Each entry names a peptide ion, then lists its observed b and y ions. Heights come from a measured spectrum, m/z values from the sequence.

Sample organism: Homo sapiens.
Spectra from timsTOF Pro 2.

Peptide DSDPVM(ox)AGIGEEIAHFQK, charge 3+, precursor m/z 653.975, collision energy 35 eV
  415.146   68.7 b4
  422.240   83.2 y3
  514.214   47.7 b5
  559.299   69.1 y4
  614.820   83.6 y11^2+
  630.336   61.4 y5
  650.338   83.2 y12^2+
  723.856   53.6 y13^2+
  732.287   30.4 b7
  743.420   43.6 y6
  773.390   68.7 y14^2+
  789.308   81.8 b8
  821.917   100.0 y15^2+
  872.462   63.2 y7
  879.430   70.9 y16^2+
  907.407   25.9 b17^2+
  1001.505   35.0 y8
  1058.526   43.6 y9
  1088.456   34.1 b11
  1228.632   50.9 y11

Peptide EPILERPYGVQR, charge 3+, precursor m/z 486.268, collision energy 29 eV
  303.178   36.3 y2
  340.187   47.8 b3
  438.246   58.5 y7^2+
  453.271   42.4 b4
  459.267   58.2 y4
  502.767   100.0 y8^2+
  559.309   75.5 y9^2+
  615.851   74.1 y10^2+
  622.331   24.8 y5
  664.378   39.5 y11^2+
  719.383   55.0 y6

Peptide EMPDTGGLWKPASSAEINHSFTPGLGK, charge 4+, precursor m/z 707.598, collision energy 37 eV
  317.218   40.1 y3
  358.143   44.5 b3
  374.240   21.0 y4
  471.293   31.2 y5
  572.340   45.9 y6
  585.817   100.0 y11^2+
  719.409   29.1 y7
  806.441   41.9 y8
  808.407   77.9 y16^2+
  856.934   43.8 y17^2+
  943.500   36.8 y9
  1014.021   81.2 y19^2+
  1057.542   8.1 y10
  1170.627   32.0 y11
  1370.706   29.1 y13

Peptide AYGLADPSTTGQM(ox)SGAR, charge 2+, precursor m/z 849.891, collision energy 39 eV
  292.129   40.7 b3
  390.210   48.3 y4
  405.213   73.9 b4
  476.250   51.3 b5
  591.277   100.0 b6
  722.325   44.9 y7
  823.373   36.1 y8
  876.410   59.7 b9
  977.457   76.1 b10
  1011.452   32.3 y10
  1108.505   91.6 y11
  1223.532   50.8 y12
  1294.569   55.9 y13

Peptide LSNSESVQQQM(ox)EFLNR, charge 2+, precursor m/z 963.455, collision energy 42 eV
  315.166   58.8 b3
  402.198   44.7 b4
  402.246   79.4 y3
  531.241   80.4 b5
  549.314   43.2 y4
  618.273   100.0 b6
  678.357   53.8 y5
  717.341   70.8 b7
  953.451   40.2 y7
  1081.510   40.2 y8
  1209.568   60.3 y9
  1395.669   39.7 y11

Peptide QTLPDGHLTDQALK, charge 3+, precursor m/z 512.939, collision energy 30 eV
  331.234   41.6 y3
  343.198   54.2 b3
  375.182   24.9 b7^2+
  394.729   50.1 y7^2+
  440.250   40.4 b4
  459.293   35.3 y4
  463.259   43.3 y8^2+
  491.769   13.8 y9^2+
  539.762   25.5 b10^2+
  549.283   100.0 y10^2+
  574.320   37.8 y5
  597.809   53.0 y11^2+
  603.791   48.1 b11^2+
  639.310   24.6 b12^2+
  654.351   46.1 y12^2+
  675.367   53.9 y6
  704.875   24.1 y13^2+
  788.451   32.7 y7
  925.510   8.6 y8
  963.489   34.4 b9

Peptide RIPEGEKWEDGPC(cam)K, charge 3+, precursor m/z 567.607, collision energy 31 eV
  231.112   23.7 y4^2+
  270.192   57.9 b2
  307.143   34.8 y2
  404.196   23.7 y3
  446.187   34.4 y7^2+
  461.218   21.4 y4
  496.288   24.2 b4
  498.767   29.3 b8^2+
  510.234   30.8 y8^2+
  553.309   23.5 b5
  563.288   16.5 b9^2+
  576.245   25.9 y5
  603.266   36.5 y10^2+
  620.801   30.4 b10^2+
  649.312   27.8 b11^2+
  682.352   100.0 b6
  705.287   38.5 y6
  716.314   36.5 y12^2+
  772.856   34.2 y13^2+
  777.854   14.7 b13^2+
  810.447   25.4 b7
  891.367   48.5 y7
  996.526   13.5 b8
  1125.569   26.9 b9